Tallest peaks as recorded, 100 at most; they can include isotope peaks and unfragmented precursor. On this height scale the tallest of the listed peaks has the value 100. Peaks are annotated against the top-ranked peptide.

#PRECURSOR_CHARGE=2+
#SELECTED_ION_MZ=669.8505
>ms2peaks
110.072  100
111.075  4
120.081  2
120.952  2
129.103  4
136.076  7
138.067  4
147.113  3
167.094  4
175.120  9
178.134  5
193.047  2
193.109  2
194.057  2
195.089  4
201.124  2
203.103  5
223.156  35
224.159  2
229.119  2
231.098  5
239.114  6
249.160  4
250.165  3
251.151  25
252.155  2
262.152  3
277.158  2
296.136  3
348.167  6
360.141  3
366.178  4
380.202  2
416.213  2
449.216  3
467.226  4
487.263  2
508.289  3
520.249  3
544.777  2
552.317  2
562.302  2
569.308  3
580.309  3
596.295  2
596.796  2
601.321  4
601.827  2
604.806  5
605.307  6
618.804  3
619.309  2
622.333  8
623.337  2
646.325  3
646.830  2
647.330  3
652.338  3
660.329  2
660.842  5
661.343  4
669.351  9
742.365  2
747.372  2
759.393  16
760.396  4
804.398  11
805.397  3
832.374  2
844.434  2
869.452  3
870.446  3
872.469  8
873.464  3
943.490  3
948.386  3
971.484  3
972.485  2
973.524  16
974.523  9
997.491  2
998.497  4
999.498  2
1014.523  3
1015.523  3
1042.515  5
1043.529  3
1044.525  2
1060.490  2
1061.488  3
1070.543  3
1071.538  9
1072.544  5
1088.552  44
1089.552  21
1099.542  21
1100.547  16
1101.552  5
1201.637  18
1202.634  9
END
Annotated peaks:
110.072	imm(H)
111.075	imm(H) isotope
120.081	imm(F)
175.120	y1
201.124	internal LD-CO
223.156	a2
224.159	a2 isotope
229.119	internal LD
251.151	b2
252.155	b2 isotope
262.152	y2
348.167	b3-H2O
366.178	b3
380.202	y6++
416.213	b7++
449.216	b4-H2O
467.226	b4
487.263	y8++
508.289	y4
544.777	y9++
552.317	a5
562.302	b5-H2O
580.309	b5
601.321	y10++
601.827	y10++ isotope
605.307	y5-NH3
622.333	y5
623.337	y5 isotope
660.842	p-H2O++
661.343	p-H2O++ isotope
742.365	y6-NH3
759.393	y6
760.396	y6 isotope
872.469	y7
973.524	y8
974.523	y8 isotope
1070.543	y9-H2O
1088.552	y9
1089.552	y9 isotope
1201.637	y10
1202.634	y10 isotope
Putative peptide: HLDTLHNFVSR [0.99]
Formula: C59H91N19O17 | Calculated mass: 1337.6840 Da | Error: +1.8 ppm | Matched intensity: 63% | Bond coverage: 9 of 10 | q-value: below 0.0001 | Source protein: Dystonin (DST, Q03001) | Location: 697-707 | Measured neutral mass: 1337.686 Da

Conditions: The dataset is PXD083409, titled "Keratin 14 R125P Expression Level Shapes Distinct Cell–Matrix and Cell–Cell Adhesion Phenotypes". Organism(s): Homo sapiens. The sample: material: integrin adhesion complexes from keratinocytes; time: 72 h culture; extract: DTBP-crosslinked integrin adhesion complex isolation, in-gel trypsin digestion. The digestion used trypsin. Instrument for these spectra: Q Exactive HF.